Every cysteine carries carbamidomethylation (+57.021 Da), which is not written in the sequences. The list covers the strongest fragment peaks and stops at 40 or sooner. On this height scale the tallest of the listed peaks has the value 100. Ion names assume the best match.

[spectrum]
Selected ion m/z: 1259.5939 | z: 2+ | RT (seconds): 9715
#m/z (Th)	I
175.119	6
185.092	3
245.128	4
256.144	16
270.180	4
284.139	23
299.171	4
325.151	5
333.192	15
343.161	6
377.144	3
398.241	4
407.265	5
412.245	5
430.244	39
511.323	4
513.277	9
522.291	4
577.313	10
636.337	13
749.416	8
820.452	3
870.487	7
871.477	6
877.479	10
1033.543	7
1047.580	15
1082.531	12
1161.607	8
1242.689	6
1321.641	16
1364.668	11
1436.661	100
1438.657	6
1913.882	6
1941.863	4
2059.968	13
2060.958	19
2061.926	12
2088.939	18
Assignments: int PS = 185.092; int PF = 245.128; int PW-CO = 256.144; int PW = 284.139; y2 = 333.192; int PSGT = 343.161; y3 = 430.244; b4 = 513.277; y4 = 577.313; b7 = 870.487; b8 = 1033.543; y9 = 1082.531; b9 = 1161.607; b10 = 1321.641; b11 = 1436.661; a16 = 1913.882; b16 = 1941.863; a17 = 2060.958; b17 = 2088.939
Candidate: DLQRPFLYQCDPSGTYFPWK (fairly high, 90%)
Mods: only the fixed ones | Molecular formula: C118H164N28O32S | Monoisotopic mass: 2517.1787 Da | Precursor mass error: -2.2 ppm | Share of listed intensity explained: 69% | Protein: Proteasome subunit alpha type (A0A3Q0KH81) | Position in protein: 141-160

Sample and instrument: Sample organism: Schistosoma mansoni. The sample: material: male head; time: adult, 45 days after mouse infection; sex: male. Enzyme: trypsin.